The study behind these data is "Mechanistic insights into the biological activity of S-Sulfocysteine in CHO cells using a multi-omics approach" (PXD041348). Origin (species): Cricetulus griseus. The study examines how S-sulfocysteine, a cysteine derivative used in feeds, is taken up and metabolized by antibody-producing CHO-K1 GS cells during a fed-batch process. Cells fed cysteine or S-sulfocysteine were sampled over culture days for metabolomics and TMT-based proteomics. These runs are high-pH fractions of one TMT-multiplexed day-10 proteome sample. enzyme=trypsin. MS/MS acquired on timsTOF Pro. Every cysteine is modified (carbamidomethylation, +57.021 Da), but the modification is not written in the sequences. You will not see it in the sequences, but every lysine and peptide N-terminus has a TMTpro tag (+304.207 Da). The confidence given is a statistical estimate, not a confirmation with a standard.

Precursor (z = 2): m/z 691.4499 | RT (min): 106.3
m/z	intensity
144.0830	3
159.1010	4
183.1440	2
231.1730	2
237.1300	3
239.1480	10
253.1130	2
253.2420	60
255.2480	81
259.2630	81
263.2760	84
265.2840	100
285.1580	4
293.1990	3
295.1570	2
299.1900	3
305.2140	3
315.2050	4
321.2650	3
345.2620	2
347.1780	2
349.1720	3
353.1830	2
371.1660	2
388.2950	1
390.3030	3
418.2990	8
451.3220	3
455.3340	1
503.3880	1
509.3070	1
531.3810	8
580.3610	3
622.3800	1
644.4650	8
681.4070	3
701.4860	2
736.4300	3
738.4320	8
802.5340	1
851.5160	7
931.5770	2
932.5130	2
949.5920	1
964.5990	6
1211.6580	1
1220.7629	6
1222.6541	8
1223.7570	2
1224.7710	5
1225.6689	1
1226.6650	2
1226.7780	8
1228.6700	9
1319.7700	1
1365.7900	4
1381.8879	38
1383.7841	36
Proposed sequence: LLLGTEK
Confidence: 90%
Modified residues: only the fixed ones
Bond coverage: 6 of 6
Neutral mass: 1380.885 Da
Annotated peaks:
- 451.3220: y_1
- 580.3610: y_2
- 681.4070: y_3
- 738.4320: y_4
- 851.5160: y_5
- 964.5990: y_6
- 418.2990: b_1
- 531.3810: b_2
- 644.4650: b_3
- 701.4860: b_4
- 802.5340: b_5
- 931.5770: b_6
- 390.3030: a_1
- 503.3880: a_2
- 1381.8879: precursor
- 305.2140: tag ion